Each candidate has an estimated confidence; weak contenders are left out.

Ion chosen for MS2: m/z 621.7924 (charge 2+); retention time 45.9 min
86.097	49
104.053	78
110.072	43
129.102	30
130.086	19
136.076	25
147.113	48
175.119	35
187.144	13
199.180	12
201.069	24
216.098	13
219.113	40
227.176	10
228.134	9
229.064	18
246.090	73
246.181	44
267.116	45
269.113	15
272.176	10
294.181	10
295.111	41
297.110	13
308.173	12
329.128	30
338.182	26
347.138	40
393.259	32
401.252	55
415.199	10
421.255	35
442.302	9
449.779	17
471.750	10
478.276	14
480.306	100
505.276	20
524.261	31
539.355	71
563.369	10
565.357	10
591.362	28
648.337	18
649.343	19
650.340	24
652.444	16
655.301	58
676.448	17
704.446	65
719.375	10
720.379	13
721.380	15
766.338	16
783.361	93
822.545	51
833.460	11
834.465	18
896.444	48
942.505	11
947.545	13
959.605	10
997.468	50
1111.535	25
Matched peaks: 175.119 y_1+ +R, 338.182 y_2+ +Y, 524.261 y_3+ +W, 655.301 y_4+ +M, 783.361 y_5+ +Q, 896.444 y_6+ +L, 1111.535 y_8+ +NT, 246.090 b_2+ +MN, 347.138 b_3+ +T, 766.338 y_5-NH3+, 229.064 b_2-NH3+, 329.128 b_3-H2O+, 86.097 L/I immonium, 104.053 M immonium, 136.076 Y immonium
Peptide matches:
1. MNTLQMWYR (0.99)
Mods: none | Formula: C55H83N15O14S2 | Calculated mass: 1241.5685 Da | Explained intensity: 34% | From protein: Probable NADH dehydrogenase [ubiquinone] iron-sulfur protein 7, mitochondrial (PSYICH_LOCUS9331, A0A9P0CU49) | Position in protein: 206-214 | Stretches of unproven order: none
Probable second peptide in the scan: LGIHGLLPPVVK (2+, m/z 621.90): 147.113 y_1+, 246.181 y_2+, 421.255 b_4+, 442.302 y_4+, 478.276 b_5+, 539.355 y_5+, 591.362 b_6+, 704.446 b_7+, 822.545 y_8+, 959.605 y_9+

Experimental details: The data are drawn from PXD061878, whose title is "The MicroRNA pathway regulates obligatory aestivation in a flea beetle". Biological source: Psylliodes chrysocephalus. Sample conditions: material: whole body, adult females (pool of 4). Cleaved with trypsin. Data were collected with HCD fragmentation on Q Exactive.